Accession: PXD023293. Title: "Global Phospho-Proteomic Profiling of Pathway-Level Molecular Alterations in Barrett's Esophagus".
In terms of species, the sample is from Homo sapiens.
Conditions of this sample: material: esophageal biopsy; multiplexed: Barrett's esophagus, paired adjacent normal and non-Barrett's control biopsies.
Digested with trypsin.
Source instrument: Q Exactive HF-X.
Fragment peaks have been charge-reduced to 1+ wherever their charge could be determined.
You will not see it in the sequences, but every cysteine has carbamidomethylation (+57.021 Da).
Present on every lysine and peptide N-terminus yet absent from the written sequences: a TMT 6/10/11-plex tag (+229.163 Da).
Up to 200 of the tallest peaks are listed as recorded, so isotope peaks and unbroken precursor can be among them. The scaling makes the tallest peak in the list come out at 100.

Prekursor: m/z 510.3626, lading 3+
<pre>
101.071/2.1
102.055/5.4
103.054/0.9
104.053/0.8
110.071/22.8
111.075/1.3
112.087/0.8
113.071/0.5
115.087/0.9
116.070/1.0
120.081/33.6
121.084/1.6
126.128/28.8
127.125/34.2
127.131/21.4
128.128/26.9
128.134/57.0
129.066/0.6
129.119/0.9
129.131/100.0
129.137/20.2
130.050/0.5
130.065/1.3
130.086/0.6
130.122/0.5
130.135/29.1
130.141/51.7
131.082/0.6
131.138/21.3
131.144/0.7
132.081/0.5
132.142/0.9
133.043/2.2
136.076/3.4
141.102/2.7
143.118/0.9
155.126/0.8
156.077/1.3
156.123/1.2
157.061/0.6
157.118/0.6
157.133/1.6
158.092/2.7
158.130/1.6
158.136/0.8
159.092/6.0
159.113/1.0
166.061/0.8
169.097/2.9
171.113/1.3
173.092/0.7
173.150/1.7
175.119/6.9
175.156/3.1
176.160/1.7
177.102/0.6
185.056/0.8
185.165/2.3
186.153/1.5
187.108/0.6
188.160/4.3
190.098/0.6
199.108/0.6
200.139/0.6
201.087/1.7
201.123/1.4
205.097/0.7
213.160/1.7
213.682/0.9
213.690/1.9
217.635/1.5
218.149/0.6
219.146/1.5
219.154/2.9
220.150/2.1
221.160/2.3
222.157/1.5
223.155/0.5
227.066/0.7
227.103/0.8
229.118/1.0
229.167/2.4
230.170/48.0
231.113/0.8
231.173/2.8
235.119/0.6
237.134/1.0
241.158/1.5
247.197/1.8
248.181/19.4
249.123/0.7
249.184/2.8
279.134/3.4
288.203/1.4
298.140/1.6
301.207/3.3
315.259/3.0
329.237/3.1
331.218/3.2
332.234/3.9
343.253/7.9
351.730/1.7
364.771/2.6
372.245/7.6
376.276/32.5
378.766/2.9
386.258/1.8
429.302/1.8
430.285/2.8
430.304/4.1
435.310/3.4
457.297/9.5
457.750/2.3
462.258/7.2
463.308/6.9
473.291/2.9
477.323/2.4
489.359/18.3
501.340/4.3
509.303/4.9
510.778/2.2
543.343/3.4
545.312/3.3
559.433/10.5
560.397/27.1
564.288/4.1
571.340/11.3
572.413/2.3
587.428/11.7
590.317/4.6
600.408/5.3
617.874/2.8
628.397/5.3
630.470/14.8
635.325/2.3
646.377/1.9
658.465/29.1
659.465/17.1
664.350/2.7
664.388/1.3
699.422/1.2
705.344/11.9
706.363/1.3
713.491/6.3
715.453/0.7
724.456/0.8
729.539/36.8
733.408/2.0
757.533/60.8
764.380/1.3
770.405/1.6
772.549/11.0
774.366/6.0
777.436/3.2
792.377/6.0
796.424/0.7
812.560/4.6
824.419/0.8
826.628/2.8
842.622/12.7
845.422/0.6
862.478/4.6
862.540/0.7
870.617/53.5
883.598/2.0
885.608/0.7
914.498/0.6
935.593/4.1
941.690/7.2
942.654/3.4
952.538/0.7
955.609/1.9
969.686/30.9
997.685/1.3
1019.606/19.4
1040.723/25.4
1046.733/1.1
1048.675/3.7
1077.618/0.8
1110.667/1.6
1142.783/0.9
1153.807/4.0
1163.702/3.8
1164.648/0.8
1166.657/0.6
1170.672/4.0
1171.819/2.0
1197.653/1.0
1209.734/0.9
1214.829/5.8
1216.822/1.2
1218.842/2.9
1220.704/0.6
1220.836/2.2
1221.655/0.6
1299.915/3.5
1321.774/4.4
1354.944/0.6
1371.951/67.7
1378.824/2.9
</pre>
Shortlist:
* KAVLVALK (99%)
Modifications: only the fixed ones; Elemental formula: C64[13C]12H136N13[15N]3O15; Error: -1.6 ppm; Matched intensity: 61%; Bond coverage: 7 of 7; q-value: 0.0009; Protein match: Valine--tRNA ligase (VARS1, P26640); Species: Homo sapiens; Residues the ladder does not order: none
Annotation:
ion	m/z
reporter ion	129.13
b3	757.53
reporter ion	128.13
b4	870.62
reporter ion	130.14
cleaved tag	230.17
a3	729.54
reporter ion	127.13
y1	376.28
b5	969.69
reporter ion	130.14
b2	658.47
reporter ion	126.13
y3	560.40
reporter ion	128.13
b6	1040.72
reporter ion	127.13
reporter ion	131.14
reporter ion	129.14
y2	489.36
b2 iso1	659.47
a2	630.47
a4	842.62
b1	587.43
y5	772.55
a1	559.43
a5	941.69
b7	1153.81
y7	942.65
cleaved tag iso1	231.17
int VL-CO	185.17
int VL	213.16
int AV	171.11
int AV-CO	143.12
reporter ion iso1	132.14
reporter ion	131.14